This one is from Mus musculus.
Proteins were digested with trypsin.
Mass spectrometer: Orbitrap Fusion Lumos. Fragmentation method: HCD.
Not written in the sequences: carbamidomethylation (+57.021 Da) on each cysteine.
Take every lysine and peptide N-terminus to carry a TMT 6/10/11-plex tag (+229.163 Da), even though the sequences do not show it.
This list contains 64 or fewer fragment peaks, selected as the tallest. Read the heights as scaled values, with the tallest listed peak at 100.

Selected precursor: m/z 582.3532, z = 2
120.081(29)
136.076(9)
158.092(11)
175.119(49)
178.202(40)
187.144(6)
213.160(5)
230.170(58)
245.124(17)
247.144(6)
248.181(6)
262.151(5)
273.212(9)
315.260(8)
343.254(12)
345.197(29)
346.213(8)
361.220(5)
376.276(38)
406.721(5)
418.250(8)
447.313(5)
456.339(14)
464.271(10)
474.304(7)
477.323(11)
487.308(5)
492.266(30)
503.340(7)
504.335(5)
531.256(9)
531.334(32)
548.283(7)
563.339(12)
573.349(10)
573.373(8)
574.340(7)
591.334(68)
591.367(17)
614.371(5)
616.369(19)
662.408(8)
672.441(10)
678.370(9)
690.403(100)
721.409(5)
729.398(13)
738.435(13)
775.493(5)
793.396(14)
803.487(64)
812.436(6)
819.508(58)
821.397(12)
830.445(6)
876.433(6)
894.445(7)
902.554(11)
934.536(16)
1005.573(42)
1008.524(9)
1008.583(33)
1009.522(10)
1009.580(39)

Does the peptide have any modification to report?
No modification to report.

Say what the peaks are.
690.403 b(4), 591.334 b(3), 803.487 b(5), 819.508 y(7), 230.170 tag ion, 175.119 y(1), 492.266 b(2), 120.081 immonium F, 345.197 b(1), 245.124 y(2)-NH3, 563.339 a(3), 902.554 b(6), 158.092 y(1)-NH3, 672.441 y(6), 573.349 parent-H2O++, 464.271 a(2), 662.408 a(4), 346.213 int(FVV), 573.373 y(5), 474.304 y(4), 247.144 int(FV), 213.160 int(VL), 361.220 y(3), 775.493 a(5), 262.151 y(2)

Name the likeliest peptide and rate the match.
DFVVLVSR 99%

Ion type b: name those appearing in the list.
b1, b2, b3, b4, b5 and b6.

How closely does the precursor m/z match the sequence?
Calc. m/z 582.3529, error +0.5 ppm.

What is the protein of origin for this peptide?
Acetyl-coenzyme A thioesterase (Acot12, Q9DBK0), residues 451 to 458.